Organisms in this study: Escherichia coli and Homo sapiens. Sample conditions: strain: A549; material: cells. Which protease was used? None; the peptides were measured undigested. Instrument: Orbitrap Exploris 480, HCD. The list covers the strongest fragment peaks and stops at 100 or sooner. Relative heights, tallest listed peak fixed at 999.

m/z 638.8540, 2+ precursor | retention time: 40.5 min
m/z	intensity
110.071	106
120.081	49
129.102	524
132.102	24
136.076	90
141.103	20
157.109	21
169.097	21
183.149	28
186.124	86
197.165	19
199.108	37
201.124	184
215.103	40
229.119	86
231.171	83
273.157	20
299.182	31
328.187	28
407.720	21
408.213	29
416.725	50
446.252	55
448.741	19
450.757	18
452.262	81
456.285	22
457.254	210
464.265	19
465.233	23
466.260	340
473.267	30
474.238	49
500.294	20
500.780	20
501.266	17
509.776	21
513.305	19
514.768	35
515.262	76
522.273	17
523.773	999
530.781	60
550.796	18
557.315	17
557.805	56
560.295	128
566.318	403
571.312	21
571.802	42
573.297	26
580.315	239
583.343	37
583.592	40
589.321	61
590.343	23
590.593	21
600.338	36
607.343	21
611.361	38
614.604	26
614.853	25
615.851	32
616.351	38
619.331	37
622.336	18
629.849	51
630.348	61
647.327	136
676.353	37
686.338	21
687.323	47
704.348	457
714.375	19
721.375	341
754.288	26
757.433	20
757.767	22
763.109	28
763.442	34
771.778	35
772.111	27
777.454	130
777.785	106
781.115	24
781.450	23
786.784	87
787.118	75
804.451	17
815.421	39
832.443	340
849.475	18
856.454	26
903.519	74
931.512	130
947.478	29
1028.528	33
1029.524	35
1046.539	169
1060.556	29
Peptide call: RAAFNSGKVDIV (0.99)
Elemental formula: C56H93N17O17; Error: -0.1 ppm; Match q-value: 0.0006; Protein: Glyceraldehyde-3-phosphate dehydrogenase (GAPDH, P04406); Organism: Homo sapiens; Measured neutral mass: 1275.693 Da; Order taken from the database: R1-A3
Peak assignments: 231.171 = y2 +IV, 299.182 = b3 +RAA, 446.252 = b4 +F, 560.295 = b5 +N, 647.327 = b6 +S, 704.348 = b7 +G, 832.443 = b8 +K, 416.725 = b8^2, 931.512 = b9 +V, 466.260 = b9^2, 1046.539 = b10 +D, 523.773 = b10^2, 580.315 = b11^2 +I, 328.187 = y3-H2O, 686.338 = b7-H2O, 687.323 = b7-NH3, 815.421 = b8-NH3, 407.720 = b8-H2O^2, 408.213 = b8-NH3^2, 457.254 = b9-H2O^2, 1028.528 = b10-H2O, 514.768 = b10-H2O^2, 515.262 = b10-NH3^2, 571.312 = b11-H2O^2, 571.802 = b11-NH3^2, 619.331 = a6, 676.353 = a7, 804.451 = a8, 903.519 = a9, 629.849 = p-H2O^2, 630.348 = p-NH3^2, 186.124 = GK internal, 201.124 = DI-CO internal, 215.103 = VD internal, 229.119 = DI internal, 273.157 = SGK internal, 456.285 = KVDI internal, 120.081 = Imm-F, 1029.524 = b10-H2O isotope